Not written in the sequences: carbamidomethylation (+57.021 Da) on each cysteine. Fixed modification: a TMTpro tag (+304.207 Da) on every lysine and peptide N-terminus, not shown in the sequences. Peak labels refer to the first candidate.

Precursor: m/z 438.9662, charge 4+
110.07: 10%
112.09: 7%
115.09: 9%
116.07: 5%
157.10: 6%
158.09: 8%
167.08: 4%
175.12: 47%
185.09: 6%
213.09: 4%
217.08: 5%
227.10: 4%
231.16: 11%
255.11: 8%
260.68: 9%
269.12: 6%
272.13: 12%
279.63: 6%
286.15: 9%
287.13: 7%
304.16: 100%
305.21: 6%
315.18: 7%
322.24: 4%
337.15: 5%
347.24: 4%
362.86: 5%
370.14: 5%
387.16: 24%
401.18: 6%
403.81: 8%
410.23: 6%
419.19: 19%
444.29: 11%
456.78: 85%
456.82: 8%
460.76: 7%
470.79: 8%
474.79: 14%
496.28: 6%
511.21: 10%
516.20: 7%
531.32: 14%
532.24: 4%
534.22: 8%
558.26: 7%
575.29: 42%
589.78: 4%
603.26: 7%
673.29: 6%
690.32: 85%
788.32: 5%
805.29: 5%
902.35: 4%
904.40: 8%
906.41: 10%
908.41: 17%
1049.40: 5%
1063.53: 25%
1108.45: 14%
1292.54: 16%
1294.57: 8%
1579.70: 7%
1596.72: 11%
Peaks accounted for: y1 +R (175.12), y2 +E (304.16), y3 +D (419.19), y4 +R (575.29), y5 +D (690.32), y8++ +SED (511.21), y9 +S (1108.45), y10++ +P (603.26), y11 +S (1292.54), b1++ +R (231.16), b5++ (410.23), b7 +ED (1063.53), b8++ +D (589.78), y1-NH3 (158.09), y2-H2O (286.15), y2-NH3 (287.13), y3-H2O (401.18), y4-NH3 (558.26), y4-NH3++ (279.63), y5-NH3 (673.29), y5-NH3++ (337.15), y6-NH3 (788.32), b2-NH3 (531.32), internal SP-CO (157.10), internal SP-H2O (167.08), internal SP (185.09), internal SE (217.08), internal DR (272.13), internal DDR (387.16), internal EDDR (516.20), R-NH3 immonium (112.09), intact tag (305.21)
Proposed sequence: RSPSSEDDRDER - high, 99%
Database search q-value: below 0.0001 | Protein's organism: Mus musculus | Measured neutral mass: 1751.836 Da | Order not fixed by the main ion series: E6-D7

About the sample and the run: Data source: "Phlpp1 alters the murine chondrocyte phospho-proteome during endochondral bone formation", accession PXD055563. Sampled organism(s): Mus musculus. The study asks whether the phosphatases Phlpp1 and Phlpp2 regulate endochondral ossification and how their loss changes chondrocyte signaling. Chondrocytes from wild type, Phlpp1-/-, Phlpp2-/- and Phlpp1/2 double knockout mice were profiled by TMTpro-multiplexed total and phospho-proteomics, alongside transcriptomics. The sample: material: chondrocytes; extract: total protein (unenriched); fraction: 06. Protein cleavage by trypsin. Mass spectrometer used: Orbitrap Fusion Lumos.